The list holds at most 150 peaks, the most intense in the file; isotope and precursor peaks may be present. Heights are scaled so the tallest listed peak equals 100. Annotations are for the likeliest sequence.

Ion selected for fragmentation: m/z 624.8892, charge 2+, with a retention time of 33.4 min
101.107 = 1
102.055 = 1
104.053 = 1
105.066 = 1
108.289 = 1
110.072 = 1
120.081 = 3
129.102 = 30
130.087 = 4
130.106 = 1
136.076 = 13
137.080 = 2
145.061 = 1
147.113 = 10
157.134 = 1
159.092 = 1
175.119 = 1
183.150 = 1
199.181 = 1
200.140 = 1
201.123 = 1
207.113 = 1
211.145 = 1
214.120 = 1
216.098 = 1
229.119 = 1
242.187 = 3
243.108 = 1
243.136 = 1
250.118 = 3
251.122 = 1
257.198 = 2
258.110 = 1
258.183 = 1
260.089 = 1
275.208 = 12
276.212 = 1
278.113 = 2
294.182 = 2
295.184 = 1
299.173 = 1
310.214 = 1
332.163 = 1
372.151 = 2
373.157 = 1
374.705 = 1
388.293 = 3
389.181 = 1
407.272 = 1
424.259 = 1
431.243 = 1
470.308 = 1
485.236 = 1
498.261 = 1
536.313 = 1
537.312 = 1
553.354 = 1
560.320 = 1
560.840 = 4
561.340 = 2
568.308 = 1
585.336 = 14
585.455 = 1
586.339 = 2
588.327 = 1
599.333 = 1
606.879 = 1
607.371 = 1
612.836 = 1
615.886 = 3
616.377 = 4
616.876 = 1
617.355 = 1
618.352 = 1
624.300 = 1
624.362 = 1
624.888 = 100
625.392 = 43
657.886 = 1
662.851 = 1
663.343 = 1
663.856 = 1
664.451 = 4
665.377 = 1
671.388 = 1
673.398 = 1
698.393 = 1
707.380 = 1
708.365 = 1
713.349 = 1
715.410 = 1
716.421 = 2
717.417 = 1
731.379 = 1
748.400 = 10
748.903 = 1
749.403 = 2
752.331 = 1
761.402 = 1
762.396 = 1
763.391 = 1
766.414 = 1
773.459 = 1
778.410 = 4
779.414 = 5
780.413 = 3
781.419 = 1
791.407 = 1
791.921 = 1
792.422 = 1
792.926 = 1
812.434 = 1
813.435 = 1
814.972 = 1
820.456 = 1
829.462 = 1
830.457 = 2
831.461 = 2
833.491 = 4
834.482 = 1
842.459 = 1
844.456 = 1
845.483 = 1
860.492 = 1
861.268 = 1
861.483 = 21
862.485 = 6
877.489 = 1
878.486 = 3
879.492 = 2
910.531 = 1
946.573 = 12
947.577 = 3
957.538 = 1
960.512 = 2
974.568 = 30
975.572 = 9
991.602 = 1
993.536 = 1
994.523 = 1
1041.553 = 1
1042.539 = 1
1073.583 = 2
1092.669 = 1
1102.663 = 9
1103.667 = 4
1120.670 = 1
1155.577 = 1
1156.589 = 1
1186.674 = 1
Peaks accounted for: 147.113 y1, 275.208 y2, 388.293 y3, 1092.669 y9, 470.308 b4, 585.336 b5, 748.400 b6, 374.705 b6²⁺, 861.483 b7, 431.243 b7²⁺, 974.568 b8, 1102.663 b9, 129.102 y1-H2O, 130.087 y1-NH3, 257.198 y2-H2O, 258.183 y2-NH3, 568.308 b5-NH3, 731.379 b6-NH3, 844.456 b7-NH3, 957.538 b8-NH3, 833.491 a7, 946.573 a8, 615.886 precursor-H2O²⁺, 616.377 precursor-NH3²⁺, 624.888 precursor²⁺, 201.123 internal SL, 229.119 internal LD, 242.187 internal IK, 101.107 immonium K, 136.076 immonium Y, 130.106 y1-H2O+i, 137.080 immonium Y+i, 276.212 y2+i, 586.339 b5+i, 616.876 precursor-NH3²⁺+i, 625.392 precursor²⁺+i, 749.403 b6+i, 862.485 b7+i, 947.577 a8+i, 975.572 b8+i, 1103.667 b9+i
Top candidate: RSLLDYLIKK, 0.99
Modifications: none | Chemical formula: C58H101N15O15 | Monoisotopic mass: 1247.7602 Da | Matched intensity: 76% | Backbone bonds with an ion: 7 of 9 | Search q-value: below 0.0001 | Neutral mass: 1247.764 Da | Residues whose order the peaks leave open: S2-L4

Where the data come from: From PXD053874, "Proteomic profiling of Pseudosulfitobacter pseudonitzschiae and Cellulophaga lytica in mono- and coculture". The study's record names Cellulophaga lytica and Pseudosulfitobacter pseudonitzschiae. The digestion used trypsin. Acquisition details: instrument Orbitrap Exploris 480, fragmentation HCD.